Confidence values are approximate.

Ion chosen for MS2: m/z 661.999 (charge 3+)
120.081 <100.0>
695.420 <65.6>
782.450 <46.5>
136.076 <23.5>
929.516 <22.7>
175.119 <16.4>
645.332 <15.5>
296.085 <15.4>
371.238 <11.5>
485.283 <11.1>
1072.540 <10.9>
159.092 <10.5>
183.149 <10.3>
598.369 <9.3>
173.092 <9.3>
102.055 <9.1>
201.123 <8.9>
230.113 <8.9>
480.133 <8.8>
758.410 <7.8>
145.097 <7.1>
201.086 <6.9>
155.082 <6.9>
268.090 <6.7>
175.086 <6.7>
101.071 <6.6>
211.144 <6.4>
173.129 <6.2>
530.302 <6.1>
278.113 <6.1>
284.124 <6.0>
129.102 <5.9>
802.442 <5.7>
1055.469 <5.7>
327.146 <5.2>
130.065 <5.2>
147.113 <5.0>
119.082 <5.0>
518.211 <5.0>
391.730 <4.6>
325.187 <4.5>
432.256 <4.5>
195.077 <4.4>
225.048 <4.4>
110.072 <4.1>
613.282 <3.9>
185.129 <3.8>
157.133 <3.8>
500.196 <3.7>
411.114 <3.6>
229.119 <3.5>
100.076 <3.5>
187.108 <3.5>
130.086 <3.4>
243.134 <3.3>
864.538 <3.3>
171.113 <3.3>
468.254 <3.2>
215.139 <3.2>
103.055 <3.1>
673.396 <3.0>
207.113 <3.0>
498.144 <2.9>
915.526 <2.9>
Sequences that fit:
- ATETDIYNFFSPLNPVR | 0.99
Mods: none
Molecular formula: C91H134N22O28
Bonds covered: 9 of 16
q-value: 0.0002
Protein: Heterogeneous nuclear ribonucleoprotein H (hnrnph1, Q6P0V0)
Location: 262-278
Protein's organism: Danio rerio
Observed mass: 1982.975 Da
Matched peaks: 102.06 is imm E | 120.08 is imm F | 136.08 is imm Y | 145.10 is a2 | 155.08 is b2-H2O | 173.09 is b2 | 175.12 is y1 | 183.15 is int PL-CO | 201.12 is int DI-CO | 211.14 is int PL | 229.12 is int DI | 278.11 is int YN | 284.12 is b3-H2O | 325.19 is int PLN | 371.24 is y3 | 391.73 is y7²⁺ | 468.25 is y4-NH3 | 485.28 is y4 | 500.20 is b5-H2O | 518.21 is b5 | 598.37 is y5 | 613.28 is b6-H2O | 695.42 is y6 | 782.45 is y7 | 929.52 is y8 | 1055.47 is b9

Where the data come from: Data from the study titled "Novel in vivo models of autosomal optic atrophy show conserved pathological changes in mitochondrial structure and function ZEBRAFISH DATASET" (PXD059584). The origin of the sample is Danio rerio. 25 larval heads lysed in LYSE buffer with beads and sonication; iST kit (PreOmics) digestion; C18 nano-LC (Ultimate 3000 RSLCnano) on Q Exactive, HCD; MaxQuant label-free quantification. The sample: material: larval heads. Cleaved with trypsin. Acquisition instrument: Q Exactive. Fragment m/z values are singly charged equivalents where a charge could be assigned, and as recorded otherwise.